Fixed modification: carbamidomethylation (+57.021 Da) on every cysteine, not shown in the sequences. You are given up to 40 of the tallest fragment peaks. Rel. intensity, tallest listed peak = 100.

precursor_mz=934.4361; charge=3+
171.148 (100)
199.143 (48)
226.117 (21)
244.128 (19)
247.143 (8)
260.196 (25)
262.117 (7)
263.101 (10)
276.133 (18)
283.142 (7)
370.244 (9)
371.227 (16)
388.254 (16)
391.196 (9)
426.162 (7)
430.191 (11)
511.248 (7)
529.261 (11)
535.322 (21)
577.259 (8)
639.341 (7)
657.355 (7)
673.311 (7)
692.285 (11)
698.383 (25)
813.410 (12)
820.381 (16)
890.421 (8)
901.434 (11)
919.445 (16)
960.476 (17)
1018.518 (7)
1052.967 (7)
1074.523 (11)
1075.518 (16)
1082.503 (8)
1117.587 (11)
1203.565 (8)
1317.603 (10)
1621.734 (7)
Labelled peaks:
y2+ +IK 260.20
y3+ +Q 388.25
y4+ +F 535.32
y5+ +Y 698.38
y6+ +D 813.41
y7+ +F 960.48
y8+ +N 1074.52
y9+ +E 1203.57
y10+ +N 1317.60
b2+ +VV 199.14
b8+ 890.42
b9+ +K 1018.52
b10+ +V 1117.59
y3-H2O+ 370.24
y3-NH3+ 371.23
a2+ 171.15
internal DK 244.13
internal VF 247.14
internal NF 262.12
internal FD 263.10
internal FQ 276.13
internal FDK 391.20
internal FDY 426.16
internal DKGE 430.19
Rank 1: VVFDKGEDKVYGM(+15.99)NENFDYFQIK
Estimated confidence: confident
Modified residues: oxidation on M13
Calculated mass: 2800.3054 Da
Precursor mass error: -6.8 ppm
Bond coverage: 13 of 22
Species: Flavobacterium johnsoniae
Neutral mass: 2800.286 Da
Order taken from the database: F3-D8, Y11-M13, I22-K23

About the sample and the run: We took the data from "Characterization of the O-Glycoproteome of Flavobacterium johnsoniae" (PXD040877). Sample origin: Flavobacterium johnsoniae UW101. Recorded for this sample: strain: UW101; material: soluble fraction; extract: SDS-PAGE gel bands, trypsin digest. Proteins were subjected to digestion with trypsin. For these measurements the instrument was Orbitrap Fusion Lumos.